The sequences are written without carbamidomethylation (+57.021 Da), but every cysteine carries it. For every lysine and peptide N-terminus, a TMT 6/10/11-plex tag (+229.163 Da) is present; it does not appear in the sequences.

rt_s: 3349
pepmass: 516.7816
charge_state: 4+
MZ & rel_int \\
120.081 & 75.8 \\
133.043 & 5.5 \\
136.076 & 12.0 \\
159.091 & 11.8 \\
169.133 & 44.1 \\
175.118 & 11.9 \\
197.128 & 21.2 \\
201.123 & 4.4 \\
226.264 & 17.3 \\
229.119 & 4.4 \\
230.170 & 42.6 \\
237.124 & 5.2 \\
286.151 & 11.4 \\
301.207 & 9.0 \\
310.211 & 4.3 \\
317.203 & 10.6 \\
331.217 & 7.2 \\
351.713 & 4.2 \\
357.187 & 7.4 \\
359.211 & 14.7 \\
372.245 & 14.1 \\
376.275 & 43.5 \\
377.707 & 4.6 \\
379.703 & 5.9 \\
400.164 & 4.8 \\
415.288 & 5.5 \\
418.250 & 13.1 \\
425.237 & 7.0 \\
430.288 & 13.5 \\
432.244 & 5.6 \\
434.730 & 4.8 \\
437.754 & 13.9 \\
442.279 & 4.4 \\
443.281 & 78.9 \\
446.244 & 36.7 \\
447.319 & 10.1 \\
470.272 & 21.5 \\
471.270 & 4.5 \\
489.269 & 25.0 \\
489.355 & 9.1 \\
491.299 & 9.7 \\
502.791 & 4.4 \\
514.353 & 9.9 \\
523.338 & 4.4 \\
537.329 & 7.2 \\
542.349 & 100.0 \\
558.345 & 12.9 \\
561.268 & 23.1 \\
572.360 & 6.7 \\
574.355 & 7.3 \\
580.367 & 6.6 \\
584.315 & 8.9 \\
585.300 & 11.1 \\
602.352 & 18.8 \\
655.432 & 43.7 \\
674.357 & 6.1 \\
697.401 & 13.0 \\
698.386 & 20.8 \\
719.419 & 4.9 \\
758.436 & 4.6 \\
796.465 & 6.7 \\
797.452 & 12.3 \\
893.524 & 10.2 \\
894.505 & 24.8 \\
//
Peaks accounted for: 120.081 imm(F); 159.091 imm(W); 230.170 tag ion; 310.211 int IPV; 331.217 b1; 376.275 y1; 418.250 a2; 425.237 int DIPV; 446.244 b2; 489.355 y2; 561.268 b3; 674.357 b4; 893.524 y5
First choice: TDDIPVWDQEFLK (99%)
Mods: only the fixed ones | Formula: C90[13C]8H148N18[15N]2O28 | Error: -0.4 ppm | Cleavages seen: 7 of 12 | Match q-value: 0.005 | Protein match: S-phase kinase-associated protein 1 (SKP1, P63208) | Residues: 82-94 | Taxon: Homo sapiens | Observed mass: 2063.097 Da

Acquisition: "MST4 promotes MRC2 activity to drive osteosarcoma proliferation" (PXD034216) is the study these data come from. Biological source: Homo sapiens. The sample: strain: SaOS-2; material: osteosarcoma cells; tmt mix: MST4 overexpression and empty vector control, three replicates each. For digestion, trypsin was used. MS/MS on Orbitrap Fusion, fragmentation by HCD.